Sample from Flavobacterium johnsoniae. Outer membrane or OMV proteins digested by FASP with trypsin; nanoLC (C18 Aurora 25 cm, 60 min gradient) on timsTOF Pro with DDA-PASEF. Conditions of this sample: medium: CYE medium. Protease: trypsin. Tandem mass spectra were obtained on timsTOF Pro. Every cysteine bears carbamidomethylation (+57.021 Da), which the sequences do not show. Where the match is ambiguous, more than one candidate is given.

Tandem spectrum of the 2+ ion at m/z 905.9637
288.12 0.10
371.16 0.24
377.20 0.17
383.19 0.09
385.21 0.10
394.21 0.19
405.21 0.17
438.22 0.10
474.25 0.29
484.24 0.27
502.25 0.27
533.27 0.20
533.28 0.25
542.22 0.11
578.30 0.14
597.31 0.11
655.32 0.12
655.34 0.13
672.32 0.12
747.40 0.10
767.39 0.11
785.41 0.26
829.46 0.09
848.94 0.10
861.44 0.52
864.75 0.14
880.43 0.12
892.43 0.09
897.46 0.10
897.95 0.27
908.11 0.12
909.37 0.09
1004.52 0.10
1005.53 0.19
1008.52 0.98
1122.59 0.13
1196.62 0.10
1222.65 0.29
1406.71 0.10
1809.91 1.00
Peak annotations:
- 405.21: y(3)
- 533.27: y(4)
- 747.40: y(6)
- 861.44: y(7)
- 1008.52: y(8)
- 1222.65: y(10)
- 655.34: y(11)++
- 288.12: b(3)
- 502.25: b(5)
- 1406.71: b(13)
- 371.16: b(4)-H2O
- 484.24: b(5)-H2O
- 672.32: b(7)-H2O
- 785.41: b(8)-H2O
- 897.46: precursor-NH3++
Top hit: TADTISTIFNTLQTER 99%
PTMs: none | Chemical formula: C77H127N21O29 | Cleavages seen: 8 of 15 | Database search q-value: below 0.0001 | Observed mass: 1809.913 Da | Order not fixed by the main ion series: T1-D3, T4-I5, T7-I8, T11-L12, T14-R16